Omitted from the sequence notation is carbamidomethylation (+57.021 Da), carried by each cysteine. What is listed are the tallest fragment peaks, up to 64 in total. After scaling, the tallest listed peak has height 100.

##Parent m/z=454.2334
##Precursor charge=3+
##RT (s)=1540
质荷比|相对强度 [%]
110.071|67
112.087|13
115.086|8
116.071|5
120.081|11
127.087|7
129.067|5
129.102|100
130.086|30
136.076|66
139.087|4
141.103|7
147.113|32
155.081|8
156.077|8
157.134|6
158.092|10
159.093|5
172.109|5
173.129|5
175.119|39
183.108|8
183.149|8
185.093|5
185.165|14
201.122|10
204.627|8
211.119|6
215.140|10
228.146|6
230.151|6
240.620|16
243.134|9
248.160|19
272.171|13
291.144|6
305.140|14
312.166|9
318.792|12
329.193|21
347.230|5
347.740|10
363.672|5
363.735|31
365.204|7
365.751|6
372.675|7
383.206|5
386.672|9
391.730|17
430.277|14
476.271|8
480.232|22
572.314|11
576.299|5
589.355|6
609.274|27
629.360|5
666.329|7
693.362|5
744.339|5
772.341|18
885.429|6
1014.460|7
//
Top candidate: ARHDEYLEVTK [0.99]
Molecular formula: C59H93N17O20; Calculated monoisotopic mass: 1359.6783 Da; Precursor error: +0.1 ppm; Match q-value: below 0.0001; Protein match: Microtubule associated protein 1A (MAP1A, G1SNP7); Residues: 2203-2213; Species: Oryctolagus cuniculus; Residues whose order the peaks leave open: A1-R2
Peak assignments:
Imm-H 110.071
Imm-R-NH3 112.087
y2-NH3^2 116.071
y1-H2O 129.102
y1-NH3 130.086
Imm-Y 136.076
y1 147.113
VT-CO internal 173.129
b3^2 183.108
VT internal 201.122
b2-NH3 211.119
LE-CO internal 215.140
b2 228.146
y2-H2O 230.151
b4^2 240.620
LE internal 243.134
y2 248.160
b5^2 305.140
y3 347.230
b3 365.204
b6^2 386.672
y4 476.271
b4 480.232
y5 589.355
b5 609.274
a6 744.339
b6 772.341
b7 885.429
b8 1014.460

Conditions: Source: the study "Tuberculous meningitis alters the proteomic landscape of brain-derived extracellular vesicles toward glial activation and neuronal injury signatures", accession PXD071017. The sample originates from Oryctolagus cuniculus. Brain tissue EVs isolated by differential centrifugation and size exclusion chromatography; SDS solubilization, trypsin/LysC digestion, C18 desalting; nanoLC-MS/MS on Orbitrap Exploris 240, 110 min gradient, label-free. The digest was prepared with trypsin. Acquisition instrument: Orbitrap Exploris 240.